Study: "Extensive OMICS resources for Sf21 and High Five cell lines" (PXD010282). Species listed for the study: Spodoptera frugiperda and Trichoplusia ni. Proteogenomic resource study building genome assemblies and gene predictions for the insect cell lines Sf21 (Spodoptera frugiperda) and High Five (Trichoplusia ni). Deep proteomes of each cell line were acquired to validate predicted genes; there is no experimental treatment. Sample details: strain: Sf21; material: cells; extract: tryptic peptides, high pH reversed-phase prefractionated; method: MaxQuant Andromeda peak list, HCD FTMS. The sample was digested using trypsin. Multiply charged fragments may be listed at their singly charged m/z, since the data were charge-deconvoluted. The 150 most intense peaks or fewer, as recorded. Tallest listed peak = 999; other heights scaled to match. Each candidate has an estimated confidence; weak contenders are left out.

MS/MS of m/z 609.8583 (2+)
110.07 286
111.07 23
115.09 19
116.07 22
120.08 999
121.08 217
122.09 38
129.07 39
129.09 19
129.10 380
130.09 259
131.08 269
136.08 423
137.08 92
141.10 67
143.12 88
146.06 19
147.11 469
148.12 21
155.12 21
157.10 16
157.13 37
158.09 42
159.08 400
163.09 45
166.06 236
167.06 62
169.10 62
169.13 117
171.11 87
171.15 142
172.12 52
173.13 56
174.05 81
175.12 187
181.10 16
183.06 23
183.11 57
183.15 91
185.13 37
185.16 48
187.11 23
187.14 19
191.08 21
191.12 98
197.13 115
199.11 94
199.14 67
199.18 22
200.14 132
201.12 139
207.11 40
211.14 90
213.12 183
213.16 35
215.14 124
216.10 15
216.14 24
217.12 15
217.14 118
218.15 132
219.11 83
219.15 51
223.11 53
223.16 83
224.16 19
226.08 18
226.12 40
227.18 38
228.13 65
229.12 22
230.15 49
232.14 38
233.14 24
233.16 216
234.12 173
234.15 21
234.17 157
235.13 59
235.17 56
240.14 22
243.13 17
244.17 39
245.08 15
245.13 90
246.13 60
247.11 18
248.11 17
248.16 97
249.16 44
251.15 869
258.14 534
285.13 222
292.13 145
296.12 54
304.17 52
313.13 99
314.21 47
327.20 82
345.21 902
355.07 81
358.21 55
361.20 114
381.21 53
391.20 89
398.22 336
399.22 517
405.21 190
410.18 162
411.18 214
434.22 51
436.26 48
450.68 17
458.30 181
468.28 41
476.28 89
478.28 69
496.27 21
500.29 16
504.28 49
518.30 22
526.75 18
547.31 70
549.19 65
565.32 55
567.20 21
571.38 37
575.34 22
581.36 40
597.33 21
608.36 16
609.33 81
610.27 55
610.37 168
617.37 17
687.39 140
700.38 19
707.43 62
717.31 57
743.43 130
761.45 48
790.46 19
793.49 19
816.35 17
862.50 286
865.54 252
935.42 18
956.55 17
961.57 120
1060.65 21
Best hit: SAVVTW(+3.99)LLPTK
Confidence in the match: 0.90
Next best: nothing close
Modified residues: oxidation to kynurenine on W6
Formula: C57H95N13O16
Mass error: +0.1 ppm
Backbone bonds with an ion: 9 of 10
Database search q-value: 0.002
From protein: GATA zinc finger domain-containing protein 1 (LOC126911372, A0A2H1V667)
Position in protein: 173-183
Precursor neutral mass: 1217.702 Da
Peak labels: y1-H2O 129.10, y1-NH3 130.09, a2 131.08, y1 147.11, y1 iso1 148.12, b2 159.08, a3 230.15, b3-H2O 240.14, y2 248.16, b3 258.14, y3-H2O 327.20, y3 345.21, internal VTW(+3.99) 391.20, internal TW(+3.99)L 405.21, y4 458.30, internal VTW(+3.99)L 504.28, internal TW(+3.99)LL 518.30, y5 571.38, y6 761.45, y7 862.50, y8 961.57, y9 1060.65